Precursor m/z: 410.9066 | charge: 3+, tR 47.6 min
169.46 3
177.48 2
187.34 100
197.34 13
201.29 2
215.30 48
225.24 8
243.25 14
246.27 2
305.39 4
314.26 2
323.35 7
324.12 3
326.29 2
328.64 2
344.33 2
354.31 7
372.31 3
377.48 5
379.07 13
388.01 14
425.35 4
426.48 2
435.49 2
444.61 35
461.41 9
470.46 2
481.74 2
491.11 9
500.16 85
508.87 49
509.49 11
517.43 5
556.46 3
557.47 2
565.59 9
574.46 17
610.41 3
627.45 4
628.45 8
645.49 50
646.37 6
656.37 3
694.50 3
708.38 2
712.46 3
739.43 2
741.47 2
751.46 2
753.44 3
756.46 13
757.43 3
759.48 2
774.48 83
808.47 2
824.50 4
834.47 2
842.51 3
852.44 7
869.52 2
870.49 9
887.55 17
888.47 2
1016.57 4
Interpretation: TIELEALRGTK - confident
Formula: C53H95N15O18 | Calculated monoisotopic mass: 1229.6980 Da | Error: +0.0 ppm | Cleavages seen: 8 of 10 | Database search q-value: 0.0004 | Protein match: Neurofilament heavy polypeptide (NEFH, A0A6J0UED7) | Position in protein: 332-342 | Protein's organism: Pogona vitticeps | Order taken from the database: G9-K11
Fragment matches:
- a2+, 187.34
- b2-H2O+, 197.34
- b2+, 215.30
- y3+, 305.39
- y6++, 323.35
- b3-H2O+, 326.29
- b3+, 344.33
- y7-H2O++, 379.07
- y7++, 388.01
- y8++, 444.61
- y4+, 461.41
- y9++, 508.87
- y10++, 565.59
- y5+, 574.46
- y6-H2O+, 627.45
- y6-NH3+, 628.45
- y6+, 645.49
- y6+ isotope, 646.37
- y7-H2O+, 756.46
- y7-H2O+ isotope, 757.43
- y7+, 774.48
- y8-NH3+, 870.49
- y8+, 887.55
- y8+ isotope, 888.47
- y9+, 1016.57

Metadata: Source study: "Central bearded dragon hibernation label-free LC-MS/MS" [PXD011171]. The sample comes from Pogona vitticeps. The protease used was trypsin. What were the spectra measured on? Orbitrap Fusion Lumos. Expect fragment mass errors of up to 0.5 m/z.